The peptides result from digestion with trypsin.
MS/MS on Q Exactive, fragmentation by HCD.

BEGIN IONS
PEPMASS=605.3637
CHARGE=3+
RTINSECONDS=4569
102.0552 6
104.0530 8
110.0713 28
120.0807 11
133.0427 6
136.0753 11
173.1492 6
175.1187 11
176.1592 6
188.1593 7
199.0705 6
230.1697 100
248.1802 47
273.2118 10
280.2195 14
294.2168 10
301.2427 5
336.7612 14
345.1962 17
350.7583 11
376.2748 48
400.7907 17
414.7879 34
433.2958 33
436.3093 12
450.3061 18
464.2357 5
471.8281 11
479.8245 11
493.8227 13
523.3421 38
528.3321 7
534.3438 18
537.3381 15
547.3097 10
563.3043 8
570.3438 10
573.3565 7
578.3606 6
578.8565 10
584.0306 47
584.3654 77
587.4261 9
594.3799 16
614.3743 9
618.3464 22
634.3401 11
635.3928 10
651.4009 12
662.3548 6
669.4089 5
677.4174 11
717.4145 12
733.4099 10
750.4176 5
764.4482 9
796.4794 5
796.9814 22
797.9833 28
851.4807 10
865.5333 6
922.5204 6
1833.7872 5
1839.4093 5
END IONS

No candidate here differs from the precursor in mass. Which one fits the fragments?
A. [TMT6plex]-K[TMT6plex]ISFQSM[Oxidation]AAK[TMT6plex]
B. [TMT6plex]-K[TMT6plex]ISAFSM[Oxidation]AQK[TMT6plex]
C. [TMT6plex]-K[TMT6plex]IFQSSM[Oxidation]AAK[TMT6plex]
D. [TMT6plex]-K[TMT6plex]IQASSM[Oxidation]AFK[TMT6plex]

Answer D: [TMT6plex]-K[TMT6plex]IQASSM[Oxidation]AFK[TMT6plex]. Matched b and y ions by option: 4 for A, 4 for B, 4 for C and 10 for D.

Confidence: almost certain
Annotation:
104.0530,imm M
120.0807,imm F
230.1697,cleaved tag
294.2168,b1 2+
350.7583,b2 2+
376.2748,y1
414.7879,b3 2+
450.3061,b4 2+
493.8227,b5 2+
523.3421,y2
528.3321,b6-H2O 2+
537.3381,b6 2+
584.0306,precursor-CH4SO 3+
584.3654,precursor-CH4SO 3+ M+1
587.4261,b1
594.3799,y3
677.4174,y4-CH4SO
764.4482,y5-CH4SO
851.4807,y6-CH4SO
922.5204,y7-CH4SO